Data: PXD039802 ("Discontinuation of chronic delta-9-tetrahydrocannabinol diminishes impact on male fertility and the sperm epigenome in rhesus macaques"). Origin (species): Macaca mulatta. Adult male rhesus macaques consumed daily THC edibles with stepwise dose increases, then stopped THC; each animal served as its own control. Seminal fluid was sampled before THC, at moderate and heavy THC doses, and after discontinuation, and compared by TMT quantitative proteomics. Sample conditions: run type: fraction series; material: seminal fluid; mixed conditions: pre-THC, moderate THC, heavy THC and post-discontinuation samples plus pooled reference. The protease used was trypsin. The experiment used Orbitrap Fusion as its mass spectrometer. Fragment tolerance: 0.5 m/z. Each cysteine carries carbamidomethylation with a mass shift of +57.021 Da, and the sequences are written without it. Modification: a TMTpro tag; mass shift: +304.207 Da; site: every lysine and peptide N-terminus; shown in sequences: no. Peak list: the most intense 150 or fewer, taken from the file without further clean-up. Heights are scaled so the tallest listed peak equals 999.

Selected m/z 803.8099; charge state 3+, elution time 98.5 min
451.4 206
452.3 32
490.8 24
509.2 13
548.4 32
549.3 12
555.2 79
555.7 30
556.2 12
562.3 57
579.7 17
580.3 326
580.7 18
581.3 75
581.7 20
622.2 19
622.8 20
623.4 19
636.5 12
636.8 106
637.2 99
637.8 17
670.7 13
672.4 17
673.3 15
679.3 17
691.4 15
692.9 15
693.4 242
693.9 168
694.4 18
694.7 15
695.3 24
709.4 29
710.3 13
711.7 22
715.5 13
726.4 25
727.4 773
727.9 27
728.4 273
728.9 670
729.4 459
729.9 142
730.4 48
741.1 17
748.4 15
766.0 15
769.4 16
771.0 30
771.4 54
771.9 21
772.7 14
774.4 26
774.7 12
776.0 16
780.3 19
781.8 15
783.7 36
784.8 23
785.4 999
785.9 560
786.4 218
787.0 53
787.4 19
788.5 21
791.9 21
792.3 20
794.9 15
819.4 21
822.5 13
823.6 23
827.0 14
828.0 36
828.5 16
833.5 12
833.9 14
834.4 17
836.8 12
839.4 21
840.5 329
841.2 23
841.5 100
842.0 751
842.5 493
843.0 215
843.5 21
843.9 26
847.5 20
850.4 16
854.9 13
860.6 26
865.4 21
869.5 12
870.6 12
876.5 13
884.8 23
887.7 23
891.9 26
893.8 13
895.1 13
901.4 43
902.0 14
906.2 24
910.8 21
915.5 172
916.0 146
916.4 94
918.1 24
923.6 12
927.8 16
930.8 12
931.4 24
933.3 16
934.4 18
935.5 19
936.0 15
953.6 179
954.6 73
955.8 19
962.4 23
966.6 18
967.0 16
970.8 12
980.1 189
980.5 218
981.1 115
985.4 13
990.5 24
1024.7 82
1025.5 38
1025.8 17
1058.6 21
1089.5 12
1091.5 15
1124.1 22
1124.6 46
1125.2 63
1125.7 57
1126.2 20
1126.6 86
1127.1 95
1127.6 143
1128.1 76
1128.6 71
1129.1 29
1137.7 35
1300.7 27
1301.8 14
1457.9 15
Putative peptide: NKEEYLALIFEK, 0.99
PTMs: only the fixed ones | Elemental formula: C94[13C]21H184N18[15N]6O30 | Monoisotopic mass: 2408.4137 Da | Mass error: -2.4 ppm | Explained intensity: 47% | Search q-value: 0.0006 | Neutral mass: 2408.408 Da
Fragment matches: 451.4 -> y1, 452.3 -> y1 13C, 562.3 -> y2-H2O, 580.3 -> y2, 636.8 -> b5++, 693.4 -> b6++, 709.4 -> y3-H2O, 710.3 -> y3-H2O 13C, 727.4 -> y3, 728.9 -> b7++, 785.4 -> b8++, 840.5 -> y4, 842.0 -> b9++, 915.5 -> b10++, 953.6 -> y5, 954.6 -> y5 13C, 980.1 -> b11++, 1024.7 -> y6, 1025.5 -> y6 13C, 1137.7 -> y7, 1300.7 -> y8, 1301.8 -> y8 13C